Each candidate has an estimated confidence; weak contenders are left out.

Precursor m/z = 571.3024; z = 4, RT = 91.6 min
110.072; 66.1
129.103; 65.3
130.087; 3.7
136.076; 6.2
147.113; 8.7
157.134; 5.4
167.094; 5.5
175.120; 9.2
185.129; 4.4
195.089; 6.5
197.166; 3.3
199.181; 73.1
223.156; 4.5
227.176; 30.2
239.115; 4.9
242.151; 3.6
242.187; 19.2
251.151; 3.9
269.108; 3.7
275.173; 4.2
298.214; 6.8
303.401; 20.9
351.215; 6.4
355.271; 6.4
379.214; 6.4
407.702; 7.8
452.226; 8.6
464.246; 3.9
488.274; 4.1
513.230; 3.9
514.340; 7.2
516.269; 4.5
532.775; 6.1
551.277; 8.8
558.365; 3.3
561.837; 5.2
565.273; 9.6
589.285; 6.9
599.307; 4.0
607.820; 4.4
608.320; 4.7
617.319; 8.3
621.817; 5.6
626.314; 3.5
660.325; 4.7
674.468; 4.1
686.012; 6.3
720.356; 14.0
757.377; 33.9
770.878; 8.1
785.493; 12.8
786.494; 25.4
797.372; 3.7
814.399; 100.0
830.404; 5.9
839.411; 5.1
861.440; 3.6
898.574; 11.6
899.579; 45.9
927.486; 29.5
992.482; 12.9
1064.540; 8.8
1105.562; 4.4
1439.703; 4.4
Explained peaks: 110.072 immonium H, 136.076 immonium Y, 157.134 int. LA-CO, 167.094 int. GH-CO, 175.120 y1, 185.129 int. LA, 195.089 int. GH, 199.181 a2, 223.156 int. HI-CO, 227.176 b2, 239.115 int. HT, 242.151 int. ALG, 251.151 int. HI, 269.108 int. MH, 298.214 b3, 407.702 y7++, 452.226 y3, 464.246 y8++, 513.230 int. PFMH, 532.775 y9++, 589.285 y4, 626.314 int. PFMHI, 660.325 y5, 686.012 y18+++, 720.356 y12++, 757.377 y6, 770.878 y13++, 797.372 y7-NH3, 814.399 y7, 830.404 y14-H2O++, 839.411 y14++, 927.486 y8, 1064.540 y9, 1439.703 y12
Proposed sequence: LLALGHHTPFMHIGPAHNYR - 99%
Modifications: none
Order taken from the database: L4-H6, P9-M11, N18-Y19

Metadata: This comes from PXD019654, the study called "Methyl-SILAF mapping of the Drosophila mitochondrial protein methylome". The sample was prepared from Drosophila melanogaster. Enzyme: trypsin. Fragmentation | HCD.